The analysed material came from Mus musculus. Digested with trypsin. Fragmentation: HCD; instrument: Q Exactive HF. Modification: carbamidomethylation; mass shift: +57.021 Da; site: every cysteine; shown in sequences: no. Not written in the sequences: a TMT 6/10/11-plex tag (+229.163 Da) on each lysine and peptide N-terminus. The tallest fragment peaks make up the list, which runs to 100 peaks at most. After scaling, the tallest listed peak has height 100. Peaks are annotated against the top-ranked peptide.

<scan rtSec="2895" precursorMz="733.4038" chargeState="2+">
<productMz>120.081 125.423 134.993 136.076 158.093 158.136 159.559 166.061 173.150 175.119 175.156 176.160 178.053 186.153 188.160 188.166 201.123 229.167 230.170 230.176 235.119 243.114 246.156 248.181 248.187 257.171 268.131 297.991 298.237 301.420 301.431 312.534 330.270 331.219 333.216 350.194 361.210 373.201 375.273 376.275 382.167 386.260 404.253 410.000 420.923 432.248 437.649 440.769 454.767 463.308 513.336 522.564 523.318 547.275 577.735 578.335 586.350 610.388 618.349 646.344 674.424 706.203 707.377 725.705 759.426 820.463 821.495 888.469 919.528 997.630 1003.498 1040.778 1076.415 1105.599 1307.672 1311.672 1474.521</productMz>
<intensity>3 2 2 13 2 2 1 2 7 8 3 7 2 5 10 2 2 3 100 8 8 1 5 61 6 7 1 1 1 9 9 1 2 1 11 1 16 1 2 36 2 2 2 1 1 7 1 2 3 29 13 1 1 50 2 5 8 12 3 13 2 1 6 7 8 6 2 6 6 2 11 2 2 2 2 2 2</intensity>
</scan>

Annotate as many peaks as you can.
y1 at 376.275, y2 at 463.308, y3 at 578.335, y4 at 707.377, y5 at 820.463, y6 at 919.528, y8 at 1105.599, b1 at 361.210, b2 at 432.248, b3 at 547.275, b4 at 646.344, b5 at 759.426, b6 at 888.469, b7 at 1003.498, a1 at 333.216, a2 at 404.253, a4 at 618.349, tag ion at 230.170

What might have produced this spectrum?
MADVLEDSK
How sure: 0.99
Alternative assignments: nothing close